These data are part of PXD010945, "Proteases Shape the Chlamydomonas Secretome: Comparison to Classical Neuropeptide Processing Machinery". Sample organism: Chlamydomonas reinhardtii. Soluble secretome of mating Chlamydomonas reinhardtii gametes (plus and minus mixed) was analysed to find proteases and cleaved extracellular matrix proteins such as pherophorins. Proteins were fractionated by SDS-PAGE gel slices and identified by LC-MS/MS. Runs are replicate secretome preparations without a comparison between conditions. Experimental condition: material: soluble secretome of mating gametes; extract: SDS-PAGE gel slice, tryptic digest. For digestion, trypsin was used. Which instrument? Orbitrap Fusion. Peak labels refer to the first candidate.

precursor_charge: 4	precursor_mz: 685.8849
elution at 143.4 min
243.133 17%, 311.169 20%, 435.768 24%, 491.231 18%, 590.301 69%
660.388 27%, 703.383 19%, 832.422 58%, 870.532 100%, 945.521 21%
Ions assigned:
243.133,int. LE
311.169,int. NPV
435.768,y8++
491.231,b5
590.301,b6
660.388,y6
703.383,b7
832.422,b8
870.532,y8
945.521,b9
Sequences that fit:
- HAPNAVLEIITNPVNSTVPIAVETLK [90%]
Modifications: none; Chemical formula: C123H206N32O38; Intensity explained: 100%; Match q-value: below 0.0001; Species: Chlamydomonas reinhardtii